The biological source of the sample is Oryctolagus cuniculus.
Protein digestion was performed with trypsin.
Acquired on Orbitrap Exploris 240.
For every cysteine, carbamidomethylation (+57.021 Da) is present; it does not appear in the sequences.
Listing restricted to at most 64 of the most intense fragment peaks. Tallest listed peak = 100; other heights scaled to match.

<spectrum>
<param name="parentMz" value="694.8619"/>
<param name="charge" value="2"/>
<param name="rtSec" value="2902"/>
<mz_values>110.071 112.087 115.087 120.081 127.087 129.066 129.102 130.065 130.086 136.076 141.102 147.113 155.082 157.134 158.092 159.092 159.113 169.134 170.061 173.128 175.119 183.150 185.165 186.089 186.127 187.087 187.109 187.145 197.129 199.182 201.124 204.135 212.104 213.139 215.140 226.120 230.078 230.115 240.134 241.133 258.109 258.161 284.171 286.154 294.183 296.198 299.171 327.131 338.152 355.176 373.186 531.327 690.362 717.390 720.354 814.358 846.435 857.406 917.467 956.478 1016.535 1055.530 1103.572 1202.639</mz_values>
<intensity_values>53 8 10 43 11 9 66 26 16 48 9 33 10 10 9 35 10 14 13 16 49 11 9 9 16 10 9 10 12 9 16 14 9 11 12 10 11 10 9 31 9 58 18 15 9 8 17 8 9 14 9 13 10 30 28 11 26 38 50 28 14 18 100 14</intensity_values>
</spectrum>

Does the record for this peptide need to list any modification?
No, nothing to report.

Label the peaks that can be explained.
175.119	y1
531.327	y5
717.390	y7
846.435	y8
917.467	y9
1016.535	y10
1103.572	y11
1202.639	y12
286.154	b2
373.186	b3
158.092	y1-NH3
355.176	b3-H2O
258.161	a2
258.109	AEG internal
112.087	imm(R-NH3)
159.092	imm(W)

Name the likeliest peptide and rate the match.
  WVSVAEGEAATLR - high